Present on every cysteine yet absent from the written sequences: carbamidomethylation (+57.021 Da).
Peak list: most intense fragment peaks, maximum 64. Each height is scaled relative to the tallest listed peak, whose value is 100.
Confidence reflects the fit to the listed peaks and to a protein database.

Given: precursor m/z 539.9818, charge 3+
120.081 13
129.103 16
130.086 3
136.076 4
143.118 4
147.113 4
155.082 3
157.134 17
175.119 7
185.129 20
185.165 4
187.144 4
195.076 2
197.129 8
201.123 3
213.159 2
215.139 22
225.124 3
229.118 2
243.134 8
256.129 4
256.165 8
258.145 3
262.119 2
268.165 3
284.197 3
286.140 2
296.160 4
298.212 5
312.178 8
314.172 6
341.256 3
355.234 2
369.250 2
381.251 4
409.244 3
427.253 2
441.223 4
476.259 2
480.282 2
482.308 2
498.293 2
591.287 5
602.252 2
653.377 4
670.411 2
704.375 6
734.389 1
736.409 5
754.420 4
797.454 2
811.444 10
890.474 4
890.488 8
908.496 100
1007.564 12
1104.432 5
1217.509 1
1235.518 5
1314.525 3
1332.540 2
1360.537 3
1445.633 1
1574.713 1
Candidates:
1. ELAIAIVPGTLVEHR | 0.99
Formula: C73H124N20O21 | Precursor error: -0.9 ppm | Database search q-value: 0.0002
Ion assignments: 155.08 (PG internal); 157.13 (LA-CO internal); 175.12 (y1); 185.13 (LA internal); 185.17 (IV-CO internal); 197.13 (VP internal); 201.12 (VE-CO internal); 213.16 (IV internal); 215.14 (a2); 225.12 (b2-H2O); 229.12 (VE internal); 243.13 (b2); 256.13 (PGT internal); 256.17 (AIA internal); 284.20 (AIV internal); 296.16 (b3-H2O); 298.21 (LAI internal); 312.18 (y2); 314.17 (b3); 369.25 (LAIA internal); 381.25 (AIVP internal); 409.24 (b4-H2O); 427.25 (b4); 441.22 (y3); 480.28 (b5-H2O); 498.29 (b5); 653.38 (y5); 736.41 (y6-H2O); 754.42 (y6); 811.44 (y7); 890.49 (y8-H2O); 908.50 (y8); 1007.56 (y9)

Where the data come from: The biological source of the sample is Verticillium dahliae JR2. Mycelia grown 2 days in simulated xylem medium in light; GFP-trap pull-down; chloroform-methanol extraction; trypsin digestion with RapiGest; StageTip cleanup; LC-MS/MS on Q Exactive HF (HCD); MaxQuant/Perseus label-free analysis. Sample conditions: strain: JR2; material: mycelium; medium: simulated xylem medium; time: 2 days; extract: GFP pull-down eluate. Digestion protease: trypsin. Spectrometer: Q Exactive HF. Peaks come from MaxQuant's processed lists, in which most multiply charged fragments are given as 1+.